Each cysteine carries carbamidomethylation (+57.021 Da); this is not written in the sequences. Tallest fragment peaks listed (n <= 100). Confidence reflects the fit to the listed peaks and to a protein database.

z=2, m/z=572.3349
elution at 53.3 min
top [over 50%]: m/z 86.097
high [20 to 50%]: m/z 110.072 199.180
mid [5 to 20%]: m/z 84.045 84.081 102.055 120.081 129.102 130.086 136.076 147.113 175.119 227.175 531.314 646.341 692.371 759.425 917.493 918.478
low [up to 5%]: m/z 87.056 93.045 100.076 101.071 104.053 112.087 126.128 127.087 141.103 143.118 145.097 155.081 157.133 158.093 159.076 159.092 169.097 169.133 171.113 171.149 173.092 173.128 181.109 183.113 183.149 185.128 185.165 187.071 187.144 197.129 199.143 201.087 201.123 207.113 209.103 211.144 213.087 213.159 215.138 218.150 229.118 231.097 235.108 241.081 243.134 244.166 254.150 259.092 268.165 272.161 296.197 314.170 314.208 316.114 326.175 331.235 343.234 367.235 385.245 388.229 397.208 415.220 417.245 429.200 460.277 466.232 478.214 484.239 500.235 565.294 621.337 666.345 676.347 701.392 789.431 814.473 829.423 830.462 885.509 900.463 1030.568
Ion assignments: 147.113 [y1], 218.150 [y2], 331.235 [y3], 460.277 [y4], 531.314 [y5], 646.341 [y6], 759.425 [y7], 830.462 [y8], 917.493 [y9], 227.175 [b2], 314.208 [b3], 385.245 [b4], 129.102 [y1-H2O], 130.086 [y1-NH3], 201.123 [y2-NH3], 900.463 [y9-NH3], 296.197 [b3-H2O], 367.235 [b4-H2O], 199.180 [a2], 157.133 [internal AI-CO], 159.076 [internal SA], 173.092 [internal AE-CO], 185.128 [internal AI], 187.071 [internal DA], 201.087 [internal AE], 215.138 [internal EL-CO], 229.118 [internal ID], 243.134 [internal EL], 254.150 [internal LSA-H2O], 272.161 [internal LSA], 314.170 [internal AEL], 316.114 [internal DAE], 429.200 [internal IDAE], 84.045 [imm. E-H2O], 84.081 [imm. K-NH3], 86.097 [imm. L/I], 102.055 [imm. E]
Call: LLSAIDAELAK
Probability correct: 99%
Mods: none | Formula: C51H90N12O17 | Precursor mass error: +0.5 ppm | Explained intensity: 58% | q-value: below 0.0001 | Protein match: Glutathione peroxidase (MXAN_7090, Q1CWM0) | Protein positions: 171-181

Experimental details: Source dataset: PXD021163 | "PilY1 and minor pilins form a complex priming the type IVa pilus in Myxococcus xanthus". organism=Myxococcus xanthus DK 1622. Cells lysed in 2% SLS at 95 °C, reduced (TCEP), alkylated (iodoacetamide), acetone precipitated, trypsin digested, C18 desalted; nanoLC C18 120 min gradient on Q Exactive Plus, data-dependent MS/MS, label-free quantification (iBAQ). Recorded for this sample: strain: DK1622 derivative. Digested with trypsin.